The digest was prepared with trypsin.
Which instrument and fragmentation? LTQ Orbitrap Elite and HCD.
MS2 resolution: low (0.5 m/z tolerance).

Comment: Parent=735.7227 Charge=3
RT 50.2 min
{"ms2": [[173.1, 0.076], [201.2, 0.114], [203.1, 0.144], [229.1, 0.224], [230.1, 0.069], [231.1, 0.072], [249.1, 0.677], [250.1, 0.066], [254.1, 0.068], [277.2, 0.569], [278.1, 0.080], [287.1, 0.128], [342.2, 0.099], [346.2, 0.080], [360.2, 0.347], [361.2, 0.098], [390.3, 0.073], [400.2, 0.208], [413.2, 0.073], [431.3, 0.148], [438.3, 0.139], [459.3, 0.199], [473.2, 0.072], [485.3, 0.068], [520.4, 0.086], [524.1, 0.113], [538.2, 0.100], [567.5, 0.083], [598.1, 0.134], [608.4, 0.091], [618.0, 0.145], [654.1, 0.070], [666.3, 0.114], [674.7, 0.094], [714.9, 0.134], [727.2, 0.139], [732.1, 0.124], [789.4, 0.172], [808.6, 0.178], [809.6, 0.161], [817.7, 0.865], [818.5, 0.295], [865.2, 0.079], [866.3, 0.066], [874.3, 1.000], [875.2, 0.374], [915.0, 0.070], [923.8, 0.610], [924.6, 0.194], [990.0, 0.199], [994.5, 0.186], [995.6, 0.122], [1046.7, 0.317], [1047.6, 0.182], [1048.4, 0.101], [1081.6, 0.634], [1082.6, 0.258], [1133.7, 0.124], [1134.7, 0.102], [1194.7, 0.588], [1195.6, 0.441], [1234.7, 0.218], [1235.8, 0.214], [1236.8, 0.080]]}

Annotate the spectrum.
y4 = 538.2; y5 = 666.3; y6^2 = 390.3; y9^2 = 524.1; y10 = 1133.7; y10^2 = 567.5; y11 = 1234.7; y11^2 = 618.0; y12^2 = 674.7; y13^2 = 732.1; y14^2 = 789.4; y15^2 = 817.7; y16^2 = 874.3; y17^2 = 923.8; b2 = 229.1; b3 = 360.2; b4 = 459.3; y15-18^2 = 808.6; y16-18^2 = 865.2; b3-18 = 342.2; a2 = 201.2; a4 = 431.3; y9 or y19^2 = 1046.7; b3 iso1 = 361.2; y10 iso1 = 1134.7

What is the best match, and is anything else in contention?
* LDMVLGNDITSPVAIKEFDK, 0.99

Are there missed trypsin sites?
It contains 1, located after K16.

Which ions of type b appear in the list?
b2, b3 and b4.